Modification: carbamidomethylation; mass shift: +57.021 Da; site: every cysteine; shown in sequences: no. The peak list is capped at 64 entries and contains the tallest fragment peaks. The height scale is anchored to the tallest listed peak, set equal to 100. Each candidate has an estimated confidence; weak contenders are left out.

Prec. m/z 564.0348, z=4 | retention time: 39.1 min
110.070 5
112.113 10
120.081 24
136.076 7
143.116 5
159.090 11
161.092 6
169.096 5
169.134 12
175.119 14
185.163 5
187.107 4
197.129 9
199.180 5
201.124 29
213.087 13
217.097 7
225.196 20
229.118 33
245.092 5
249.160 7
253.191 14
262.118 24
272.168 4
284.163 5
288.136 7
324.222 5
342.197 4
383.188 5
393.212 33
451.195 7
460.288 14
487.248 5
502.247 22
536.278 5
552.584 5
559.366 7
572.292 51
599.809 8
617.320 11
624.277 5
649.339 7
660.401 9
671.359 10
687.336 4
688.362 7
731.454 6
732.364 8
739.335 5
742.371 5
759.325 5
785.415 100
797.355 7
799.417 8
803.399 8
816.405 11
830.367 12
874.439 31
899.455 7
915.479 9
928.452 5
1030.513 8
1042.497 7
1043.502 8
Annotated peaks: 599.809 y10^2, 649.339 y11^2 +V, 742.371 y12^2 +W, 899.455 y16^2, 161.092 a2, 110.070 imm H, 159.090 imm W
Peptide: TSPVADAAGWVDVDKDTLQHK (uncertain, 60%)
Precursor neutral mass: 2252.110 Da

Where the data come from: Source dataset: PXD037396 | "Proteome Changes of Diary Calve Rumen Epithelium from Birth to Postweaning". The sample was obtained from Bos taurus. Sample details: strain: Holstein; material: rumen epithelium. Protease used: trypsin. Instrument and fragmentation method: Q Exactive HF, HCD.